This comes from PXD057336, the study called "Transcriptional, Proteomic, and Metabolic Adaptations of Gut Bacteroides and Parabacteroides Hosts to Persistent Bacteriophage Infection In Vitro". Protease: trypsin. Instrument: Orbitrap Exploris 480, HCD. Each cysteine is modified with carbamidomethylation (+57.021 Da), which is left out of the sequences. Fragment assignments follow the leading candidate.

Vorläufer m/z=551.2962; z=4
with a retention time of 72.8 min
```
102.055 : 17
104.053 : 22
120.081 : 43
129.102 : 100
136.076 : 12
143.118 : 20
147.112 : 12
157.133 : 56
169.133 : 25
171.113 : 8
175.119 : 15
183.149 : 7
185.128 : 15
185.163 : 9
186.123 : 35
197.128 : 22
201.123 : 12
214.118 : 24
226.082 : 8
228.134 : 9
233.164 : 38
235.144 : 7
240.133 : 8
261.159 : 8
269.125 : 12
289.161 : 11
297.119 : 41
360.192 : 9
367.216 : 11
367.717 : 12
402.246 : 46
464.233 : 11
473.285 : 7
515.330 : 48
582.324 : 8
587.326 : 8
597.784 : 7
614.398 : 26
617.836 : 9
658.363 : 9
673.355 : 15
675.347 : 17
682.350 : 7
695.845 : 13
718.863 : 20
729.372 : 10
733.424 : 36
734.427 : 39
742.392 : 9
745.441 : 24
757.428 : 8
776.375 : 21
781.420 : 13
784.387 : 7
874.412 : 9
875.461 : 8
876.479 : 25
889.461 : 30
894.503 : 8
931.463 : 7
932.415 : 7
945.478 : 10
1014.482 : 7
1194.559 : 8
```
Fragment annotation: a2 at 157.13; y4 at 515.33; y3 at 402.25; y5 at 614.40; y7 at 876.48; y6 at 745.44; imm M at 104.05; b4-NH3++ at 197.13; y12++ at 718.86; imm E at 102.06; y11++ at 675.35; b2 at 185.13; y17+++ at 673.36; y1 at 175.12; y2 at 289.16; y16++ at 945.48; b13++ at 729.37; y10++ at 617.84
Proposed peptide: AIKPLNESDTEKMMVILNR
Confidence: 99%
Runners-up: nothing close
PTMs: none | Formula: C94H164N26O30S2 | Calculated mass: 2201.1548 Da | Error: +0.4 ppm | Explained intensity: 35% | Bond coverage: 12 of 18 | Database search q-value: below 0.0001 | Neutral mass: 2201.156 Da | Residues whose order the peaks leave open: A1-I2, P4-E7, T10-K12